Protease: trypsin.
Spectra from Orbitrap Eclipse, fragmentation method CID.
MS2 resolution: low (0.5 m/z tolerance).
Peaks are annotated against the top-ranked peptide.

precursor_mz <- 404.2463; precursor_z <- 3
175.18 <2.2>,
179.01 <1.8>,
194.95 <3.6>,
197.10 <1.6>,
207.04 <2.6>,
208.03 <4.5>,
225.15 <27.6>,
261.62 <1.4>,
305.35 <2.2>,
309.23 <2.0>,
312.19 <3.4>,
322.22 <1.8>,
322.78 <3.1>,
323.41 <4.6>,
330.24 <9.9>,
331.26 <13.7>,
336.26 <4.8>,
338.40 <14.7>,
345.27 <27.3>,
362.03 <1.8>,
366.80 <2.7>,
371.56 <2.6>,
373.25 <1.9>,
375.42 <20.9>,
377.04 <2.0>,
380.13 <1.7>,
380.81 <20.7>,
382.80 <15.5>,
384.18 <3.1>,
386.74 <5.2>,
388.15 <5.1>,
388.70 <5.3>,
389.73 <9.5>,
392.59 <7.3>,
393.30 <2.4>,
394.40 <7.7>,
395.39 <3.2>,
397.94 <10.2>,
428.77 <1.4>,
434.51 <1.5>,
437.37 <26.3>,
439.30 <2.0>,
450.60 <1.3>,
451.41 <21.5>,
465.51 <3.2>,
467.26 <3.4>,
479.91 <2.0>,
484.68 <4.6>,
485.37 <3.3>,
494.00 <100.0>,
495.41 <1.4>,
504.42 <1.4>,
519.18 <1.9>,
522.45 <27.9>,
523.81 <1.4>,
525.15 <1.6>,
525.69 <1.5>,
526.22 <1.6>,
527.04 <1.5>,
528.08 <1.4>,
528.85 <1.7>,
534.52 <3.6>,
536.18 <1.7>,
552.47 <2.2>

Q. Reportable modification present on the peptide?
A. Yes (a TMTpro tag on K8).

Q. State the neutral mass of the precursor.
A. Using (m/z − 1.00728) × 3, the mass is 1209.717 Da.

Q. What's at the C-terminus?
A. That is lysine (K).

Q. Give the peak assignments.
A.
m/z 451.41: y1
m/z 522.45: y2
m/z 437.37: y5²⁺
m/z 494.00: y6²⁺
m/z 375.42: y7³⁺
m/z 225.15: b2
m/z 338.40: b3
m/z 552.47: b5
m/z 345.27: b6²⁺
m/z 380.81: b7²⁺ or y4²⁺

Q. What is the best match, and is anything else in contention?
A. SHILTHAK[TMTpro], 98%

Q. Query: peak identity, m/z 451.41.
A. The annotation at m/z 451.41 is y1, which stands for the last residue (K), charge 1+.

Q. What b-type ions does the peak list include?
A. b2, b3, b5 and b6.

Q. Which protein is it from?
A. Transcriptional repressor protein YY1 (Yy1, Q00899), residues 402 to 409.

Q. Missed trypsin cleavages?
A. Zero.